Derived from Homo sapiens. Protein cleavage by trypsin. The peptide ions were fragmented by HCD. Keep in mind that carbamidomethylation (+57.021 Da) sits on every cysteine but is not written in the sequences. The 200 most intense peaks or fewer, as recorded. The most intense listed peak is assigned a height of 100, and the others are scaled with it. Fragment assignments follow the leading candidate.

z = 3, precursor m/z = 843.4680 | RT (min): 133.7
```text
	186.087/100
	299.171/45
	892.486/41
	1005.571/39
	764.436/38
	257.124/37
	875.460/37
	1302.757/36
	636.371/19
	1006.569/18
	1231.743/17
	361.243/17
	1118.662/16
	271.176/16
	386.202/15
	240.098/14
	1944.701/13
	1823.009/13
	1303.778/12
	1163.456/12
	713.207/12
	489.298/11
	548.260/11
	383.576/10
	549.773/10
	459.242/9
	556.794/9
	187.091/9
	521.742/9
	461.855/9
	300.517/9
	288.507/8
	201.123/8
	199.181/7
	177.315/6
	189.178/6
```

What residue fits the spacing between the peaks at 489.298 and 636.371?
Peak-to-peak difference 147.073; matches phenylalanine (F), residue mass 147.068.

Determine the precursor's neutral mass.
The expression (m/z − 1.00728) × 3 evaluates to 2527.382 Da.

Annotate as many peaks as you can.
186.087  b2+
187.091  b2+ M+1
201.123  int. LS
257.124  int. QQ
271.176  a3+
299.171  b3+
361.243  y3+
386.202  b4+
489.298  y4+
636.371  y5+
764.436  y6+
875.460  y7-NH3+
892.486  y7+
1005.571  y8+
1006.569  y8+ M+1
1118.662  y9+
1231.743  y10+

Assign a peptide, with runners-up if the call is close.
(+43.01)-AALSSQQQQQLALLLQQFQTLK (very strong)